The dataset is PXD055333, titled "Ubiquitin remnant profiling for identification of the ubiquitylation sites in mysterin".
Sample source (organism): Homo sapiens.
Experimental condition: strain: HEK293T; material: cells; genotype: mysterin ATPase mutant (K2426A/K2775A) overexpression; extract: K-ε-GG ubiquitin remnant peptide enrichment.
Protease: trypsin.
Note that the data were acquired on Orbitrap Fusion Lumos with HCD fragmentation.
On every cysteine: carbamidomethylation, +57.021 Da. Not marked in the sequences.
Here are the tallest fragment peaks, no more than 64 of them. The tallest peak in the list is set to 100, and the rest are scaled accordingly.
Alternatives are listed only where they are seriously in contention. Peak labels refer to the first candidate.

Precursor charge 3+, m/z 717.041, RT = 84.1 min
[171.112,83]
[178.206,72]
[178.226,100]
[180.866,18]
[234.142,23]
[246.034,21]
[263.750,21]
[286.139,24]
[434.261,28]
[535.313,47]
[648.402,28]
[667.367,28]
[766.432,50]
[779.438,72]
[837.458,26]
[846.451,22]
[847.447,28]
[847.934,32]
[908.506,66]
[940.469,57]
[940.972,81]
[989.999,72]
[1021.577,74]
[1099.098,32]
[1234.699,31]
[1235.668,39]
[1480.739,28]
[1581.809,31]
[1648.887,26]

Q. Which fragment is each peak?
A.
y2 +SK 234.142
y4 +SL 434.261
y5 +T 535.313
y6 +I 648.402
y7 +M 779.438
y8 +K(gg) 1021.577
y10 +DV 1235.668
y14++ 847.447
y16++ +GE 940.469
y17++ +V 989.999
b2 +VA 171.112
internal VGE 286.139
y16++ isotope 940.972

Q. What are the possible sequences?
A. VAVGELTDEDVK(gg)MITSLSK (confidence 99%)

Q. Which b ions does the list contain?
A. b2.

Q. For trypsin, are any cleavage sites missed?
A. No site was missed.

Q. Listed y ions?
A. y2, y4, y5, y6, y7, y8, y10, y14, y16 and y17.

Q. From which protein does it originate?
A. DNA replication licensing factor MCM2 (MCM2, P49736), residues 451 to 469.